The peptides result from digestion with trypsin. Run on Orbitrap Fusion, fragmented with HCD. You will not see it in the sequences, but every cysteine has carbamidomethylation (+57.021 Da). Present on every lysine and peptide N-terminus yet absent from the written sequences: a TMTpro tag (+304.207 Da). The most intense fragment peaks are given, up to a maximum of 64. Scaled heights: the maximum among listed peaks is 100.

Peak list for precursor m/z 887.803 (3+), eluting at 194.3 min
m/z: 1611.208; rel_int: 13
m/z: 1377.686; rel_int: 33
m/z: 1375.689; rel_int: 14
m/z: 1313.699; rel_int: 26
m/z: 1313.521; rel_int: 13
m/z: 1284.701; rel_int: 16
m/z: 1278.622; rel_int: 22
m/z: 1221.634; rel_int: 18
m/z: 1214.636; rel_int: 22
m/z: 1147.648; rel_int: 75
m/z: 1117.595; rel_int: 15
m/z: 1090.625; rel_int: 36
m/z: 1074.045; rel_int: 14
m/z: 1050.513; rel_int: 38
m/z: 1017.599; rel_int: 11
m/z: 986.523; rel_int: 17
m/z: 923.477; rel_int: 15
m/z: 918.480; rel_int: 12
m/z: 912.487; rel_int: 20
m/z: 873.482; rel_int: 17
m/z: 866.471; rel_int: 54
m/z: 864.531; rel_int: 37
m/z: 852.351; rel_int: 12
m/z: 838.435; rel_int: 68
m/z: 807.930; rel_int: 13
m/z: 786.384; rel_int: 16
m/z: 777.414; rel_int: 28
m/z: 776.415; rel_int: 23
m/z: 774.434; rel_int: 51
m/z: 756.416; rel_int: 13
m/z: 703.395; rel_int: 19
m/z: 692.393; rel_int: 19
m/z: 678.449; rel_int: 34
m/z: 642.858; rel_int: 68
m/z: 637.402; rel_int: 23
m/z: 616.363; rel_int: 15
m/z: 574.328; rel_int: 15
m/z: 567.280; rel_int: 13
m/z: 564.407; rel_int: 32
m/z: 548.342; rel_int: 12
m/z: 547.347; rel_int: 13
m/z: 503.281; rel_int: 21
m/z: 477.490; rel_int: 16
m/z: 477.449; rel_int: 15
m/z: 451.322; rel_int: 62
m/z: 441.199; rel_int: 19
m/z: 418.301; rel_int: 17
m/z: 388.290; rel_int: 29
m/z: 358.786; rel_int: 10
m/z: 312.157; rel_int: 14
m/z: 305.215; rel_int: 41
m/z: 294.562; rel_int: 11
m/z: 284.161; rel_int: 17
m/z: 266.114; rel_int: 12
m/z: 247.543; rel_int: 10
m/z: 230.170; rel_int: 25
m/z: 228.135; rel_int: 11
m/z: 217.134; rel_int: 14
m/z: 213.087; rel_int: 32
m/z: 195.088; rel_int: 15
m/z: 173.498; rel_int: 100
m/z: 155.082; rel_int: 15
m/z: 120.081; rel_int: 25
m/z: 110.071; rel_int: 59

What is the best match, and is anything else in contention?
M[+15.9949]DISAPDVEVHGPEWNLK - 99%

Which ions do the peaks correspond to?
451.32 → y1
564.41 → y2
678.45 → y3
864.53 → y4
1090.63 → y6
1147.65 → y7
574.33 → y7^2
1284.70 → y8
642.86 → y8^2
692.39 → y9^2
912.49 → y13^2
567.28 → b2
838.44 → b5
1050.51 → b7
1278.62 → b9
1377.69 → b10
786.38 → b12^2
503.28 → b2-64
616.36 → b3-64
703.40 → b4-64
774.43 → b5-64
1313.70 → b10-64
866.47 → precursor-64^3
155.08 → internal-GP
195.09 → internal-HG
213.09 → internal-PD
228.14 → internal-NL
312.16 → internal-PDV
441.20 → internal-PDVE
110.07 → imm. H
305.22 → cleaved tag

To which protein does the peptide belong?
AHNAK nucleoprotein (Ahnak, E9Q616), residues 616 to 633.

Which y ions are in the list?
y1, y2, y3, y4, y6, y7, y8, y9 and y13.

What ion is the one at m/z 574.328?
m/z 574.328 is assigned as y7^2, that is, the last 7 residues (GPEWNLK), charge 2+.